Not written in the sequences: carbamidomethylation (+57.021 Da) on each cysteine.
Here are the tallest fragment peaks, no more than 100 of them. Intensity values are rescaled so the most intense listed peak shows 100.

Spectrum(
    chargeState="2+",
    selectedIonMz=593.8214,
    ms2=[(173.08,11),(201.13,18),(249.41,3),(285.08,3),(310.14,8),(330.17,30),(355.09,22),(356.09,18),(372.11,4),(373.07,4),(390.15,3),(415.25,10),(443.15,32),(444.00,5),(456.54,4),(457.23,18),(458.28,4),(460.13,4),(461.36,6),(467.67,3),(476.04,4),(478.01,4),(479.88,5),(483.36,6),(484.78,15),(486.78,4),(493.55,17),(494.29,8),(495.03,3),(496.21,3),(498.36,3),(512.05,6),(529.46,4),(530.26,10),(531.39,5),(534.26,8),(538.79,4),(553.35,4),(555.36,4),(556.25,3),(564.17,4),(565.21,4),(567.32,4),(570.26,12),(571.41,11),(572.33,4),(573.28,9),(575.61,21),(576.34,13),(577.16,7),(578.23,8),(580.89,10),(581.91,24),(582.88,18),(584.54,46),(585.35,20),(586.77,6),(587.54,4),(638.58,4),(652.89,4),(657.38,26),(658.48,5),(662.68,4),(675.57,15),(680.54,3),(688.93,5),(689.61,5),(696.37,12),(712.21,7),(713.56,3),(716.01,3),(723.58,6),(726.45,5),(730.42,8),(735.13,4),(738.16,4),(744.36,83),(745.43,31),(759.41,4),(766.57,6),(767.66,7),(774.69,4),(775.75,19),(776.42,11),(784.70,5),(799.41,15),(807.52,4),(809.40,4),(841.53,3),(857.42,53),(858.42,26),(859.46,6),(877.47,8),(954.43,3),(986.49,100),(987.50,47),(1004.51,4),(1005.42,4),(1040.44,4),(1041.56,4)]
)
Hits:
- SLEISSIFYK	0.99
Modified residues: none | Monoisotopic mass: 1185.6281 Da | Matched intensity: 54% | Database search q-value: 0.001 | Protein match: Lipoxygenase (KP509_38G012900, A0A8T2Q1X5) | Species: Ceratopteris richardii | Neutral mass: 1185.628 Da | Peptide ends: one end was not made by the enzyme
Labelled peaks: 310.14 -> y2; 457.23 -> y3; 570.26 -> y4; 657.38 -> y5; 744.36 -> y6; 857.42 -> y7; 986.49 -> y8; 201.13 -> b2; 330.17 -> b3; 443.15 -> b4; 530.26 -> b5; 730.42 -> b7; 877.47 -> b8; 1040.44 -> b9; 484.78 -> y8-H2O²⁺; 173.08 -> a2; 415.25 -> a4; 584.54 -> prec-H2O²⁺; 444.00 -> b4 iso1; 458.28 -> y3 iso1; 531.39 -> b5 iso1; 658.48 -> y5 iso1; 745.43 -> y6 iso1; 858.42 -> y7 iso1; 987.50 -> y8 iso1

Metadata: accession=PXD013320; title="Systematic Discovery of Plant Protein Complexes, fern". This sample is of Ceratopteris richardii origin. The digest was prepared with trypsin. Run on Orbitrap Fusion. Low-resolution MS/MS; allow 0.5 m/z on fragment masses.